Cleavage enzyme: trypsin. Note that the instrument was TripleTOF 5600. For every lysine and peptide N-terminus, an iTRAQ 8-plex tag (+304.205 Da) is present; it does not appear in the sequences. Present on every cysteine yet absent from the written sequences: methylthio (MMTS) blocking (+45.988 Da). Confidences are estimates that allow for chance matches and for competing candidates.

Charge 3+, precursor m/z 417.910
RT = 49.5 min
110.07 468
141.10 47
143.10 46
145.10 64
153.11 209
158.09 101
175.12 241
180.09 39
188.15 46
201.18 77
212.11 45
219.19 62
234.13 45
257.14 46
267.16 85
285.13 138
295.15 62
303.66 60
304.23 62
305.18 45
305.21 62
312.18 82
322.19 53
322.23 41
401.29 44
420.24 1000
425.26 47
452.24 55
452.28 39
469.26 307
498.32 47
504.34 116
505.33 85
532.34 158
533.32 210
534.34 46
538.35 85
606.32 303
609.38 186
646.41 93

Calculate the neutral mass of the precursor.
It is 1250.708 Da, since (m/z − 1.00728) × 3 gives that value.

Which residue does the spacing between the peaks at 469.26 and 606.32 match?
Peak-to-peak difference 137.06; matches histidine (H), residue mass 137.06.

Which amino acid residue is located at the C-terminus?
Arginine (R).

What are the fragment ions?
y1 +R = 175.12, y2 +F = 322.19, y3 +F = 469.26, y4 +H = 606.32, y4++ = 303.66, b1 +D = 420.24, b2 +I = 533.32, b3 +I = 646.41, y1-NH3 = 158.09, y3-NH3 = 452.24, y4-NH3++ = 295.15, a2 = 505.33, int(HF) = 285.13, immonium H = 110.07

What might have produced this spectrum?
{"DIIHFFR": 0.99}

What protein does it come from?
Double-strand break repair protein MRE11 (MRE11, P49959), residues 394 to 400.

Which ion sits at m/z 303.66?
The ion at m/z 303.66 is y4++, corresponding to the last 4 residues (HFFR), charge 2+.